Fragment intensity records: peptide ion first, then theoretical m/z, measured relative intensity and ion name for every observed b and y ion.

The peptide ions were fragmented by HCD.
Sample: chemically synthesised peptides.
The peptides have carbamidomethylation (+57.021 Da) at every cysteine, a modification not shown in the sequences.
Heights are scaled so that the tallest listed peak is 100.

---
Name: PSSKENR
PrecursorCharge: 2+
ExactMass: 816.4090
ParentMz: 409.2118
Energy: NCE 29
mz: [720.363, 633.331, 360.685, 175.119, 289.162, 546.299, 418.204, 185.092, 317.169]
RelativeIntensity: [100, 60, 39, 25, 18, 17, 15, 15, 5]
annotation: ["y6+", "y5+", "y6++", "y1+", "y2+", "y4+", "y3+", "b2+", "y5++"]

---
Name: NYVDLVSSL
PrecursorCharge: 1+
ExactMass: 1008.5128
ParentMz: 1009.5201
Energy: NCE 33
mz: [278.114, 492.209, 377.182, 605.293, 704.361, 219.134, 306.166, 405.234, 132.102, 791.393]
RelativeIntensity: [100, 91, 71, 39, 7, 5, 5, 2, 1, 1]
annotation: ["b2+", "b4+", "b3+", "b5+", "b6+", "y2+", "y3+", "y4+", "y1+", "b7+"]

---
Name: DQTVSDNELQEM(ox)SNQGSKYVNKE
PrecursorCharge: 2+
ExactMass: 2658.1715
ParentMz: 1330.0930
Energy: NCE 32
mz: [244.093, 345.140, 390.198, 924.479, 889.353, 276.155, 652.330, 1253.612, 489.267, 1007.463, 1108.492, 1529.690, 1166.580, 531.241, 780.425, 444.209, 867.457, 1002.437, 1052.537, 646.268]
RelativeIntensity: [100, 84, 64, 52, 44, 43, 41, 40, 39, 31, 25, 24, 20, 20, 19, 19, 18, 14, 14, 12]
annotation: ["b2+", "b3+", "y3+", "y8+", "b8+", "y2+", "y5+", "y11+", "y4+", "y17++", "y19++", "y13+", "y10+", "b5+", "y6+", "b4+", "y7+", "b9+", "y9+", "b6+"]

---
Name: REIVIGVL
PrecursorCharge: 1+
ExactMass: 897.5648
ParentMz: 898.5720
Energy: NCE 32
mz: [767.477, 286.151, 498.303, 668.409, 611.388, 399.235, 401.276]
RelativeIntensity: [100, 58, 51, 50, 44, 31, 17]
annotation: ["b7+", "b2+", "b4+", "b6+", "b5+", "b3+", "y4+"]

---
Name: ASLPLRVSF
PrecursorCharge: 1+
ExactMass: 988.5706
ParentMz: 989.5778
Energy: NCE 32
mz: [638.398, 824.499, 718.425, 831.509, 737.467, 272.160, 508.288, 621.372, 369.213]
RelativeIntensity: [100, 62, 48, 23, 21, 20, 19, 19, 19]
annotation: ["b6+", "b8+", "y6+", "y7+", "b7+", "b3+", "y4+", "y5+", "b4+"]

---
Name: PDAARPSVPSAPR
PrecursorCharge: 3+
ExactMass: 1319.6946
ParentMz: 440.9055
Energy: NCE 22
mz: [612.328, 554.815, 264.150, 527.294, 397.711, 794.416, 213.087, 519.296, 430.241, 348.177, 695.347, 175.119, 446.238, 284.124, 343.209, 483.778, 256.135, 810.447, 272.172, 525.272, 511.262, 489.754, 313.685, 1049.537, 405.727]
RelativeIntensity: [100, 62, 46, 34, 24, 16, 12, 9, 9, 6, 4, 3, 3, 2, 2, 2, 1, 1, 1, 1, 1, 1, 1, 1, 1]
annotation: ["y12++", "y11++", "y5++", "y5+", "b8++", "b8+", "b2+", "y10++", "y4+", "b7++", "b7+", "y1+", "b9++", "b3+", "y3+", "y9++", "b5++", "y8+", "y2+", "b11++", "b5+", "b10++", "y6++", "b11+", "y8++"]

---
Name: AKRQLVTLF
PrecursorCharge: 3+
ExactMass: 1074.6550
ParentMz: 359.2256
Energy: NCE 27
mz: [166.086, 399.253, 696.452, 597.383, 797.499, 348.729, 455.795, 484.299, 299.195, 356.240, 279.170]
RelativeIntensity: [100, 16, 15, 15, 13, 10, 5, 3, 3, 3, 2]
annotation: ["y1+", "b7++", "b6+", "b5+", "b7+", "b6++", "b8++", "b4+", "b5++", "b3+", "y2+"]

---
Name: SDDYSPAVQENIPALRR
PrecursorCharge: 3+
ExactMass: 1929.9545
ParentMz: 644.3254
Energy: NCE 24
mz: [682.394, 725.910, 864.955, 318.093, 807.442, 203.066, 568.189, 481.157, 548.815, 633.867, 922.469, 598.349, 175.119, 484.785, 306.701]
RelativeIntensity: [100, 63, 30, 27, 24, 16, 9, 5, 3, 3, 3, 2, 1, 1, 1]
annotation: ["y12++", "y13++", "y15++", "b3+", "y14++", "b2+", "b5+", "b4+", "y9++", "y11++", "y16++", "y10++", "y1+", "y8++", "y5++"]

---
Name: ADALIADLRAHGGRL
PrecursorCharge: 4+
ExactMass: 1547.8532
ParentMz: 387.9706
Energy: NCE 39
mz: [383.725, 440.267, 533.299, 187.071, 589.841, 610.342, 402.246, 539.305, 258.108, 497.781, 270.156, 293.847, 305.675, 345.224, 132.102, 431.258, 646.383, 288.203, 371.193, 256.153, 355.869]
RelativeIntensity: [100, 79, 43, 34, 19, 16, 15, 9, 8, 8, 5, 3, 2, 2, 2, 2, 2, 1, 1, 1, 1]
annotation: ["y7++", "y8++", "y10++", "b2+", "y11++", "y6+", "y4+", "y5+", "b3+", "y9++", "y5++", "y8+++", "y6++", "y3+", "y1+", "y12+++", "y12++", "y2+", "b4+", "y7+++", "y10+++"]

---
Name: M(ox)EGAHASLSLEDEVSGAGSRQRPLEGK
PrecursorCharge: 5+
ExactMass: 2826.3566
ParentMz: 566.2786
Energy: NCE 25
mz: [671.863, 562.624, 605.638, 721.397, 643.333, 628.347, 481.267, 524.281, 448.244, 629.274, 571.761, 843.432, 204.134, 693.796, 507.240, 147.113, 900.388, 907.953, 450.698, 350.640, 813.356, 710.038, 271.605, 307.124, 277.085]
RelativeIntensity: [100, 50, 48, 40, 39, 35, 28, 26, 26, 25, 21, 21, 17, 17, 16, 14, 13, 12, 11, 11, 10, 10, 9, 9, 5]
annotation: ["y13++", "y16+++", "y17+++", "y14++", "y18+++", "y12++", "y14+++", "y15+++", "y13+++", "b12++", "b11++", "y16++", "y2+", "b13++", "b10++", "y1+", "b9+", "y17++", "b9++", "b7++", "b8+", "y20+++", "b5++", "b6++", "b2+"]

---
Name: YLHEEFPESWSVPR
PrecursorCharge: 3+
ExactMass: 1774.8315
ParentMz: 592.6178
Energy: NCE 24
mz: [458.272, 819.367, 731.383, 644.352, 479.243, 458.714, 1045.463, 371.240, 1132.495, 566.751, 272.172, 322.679, 672.299, 523.235, 860.426, 366.195, 957.479, 414.214, 410.187, 659.791, 175.119, 186.124, 543.256, 801.367, 916.420, 703.307, 277.155]
RelativeIntensity: [100, 61, 52, 36, 34, 24, 21, 17, 16, 15, 15, 14, 13, 12, 12, 8, 6, 4, 4, 4, 3, 3, 3, 3, 1, 1, 1]
annotation: ["y4+", "b6+", "y6+", "y5+", "y8++", "b7++", "b8+", "y3+", "b9+", "b9++", "y2+", "y5++", "b5+", "b8++", "y7+", "y6++", "y8+", "b3+", "b6++", "b10++", "y1+", "y3++", "b4+", "b13++", "b7+", "b11++", "b2+"]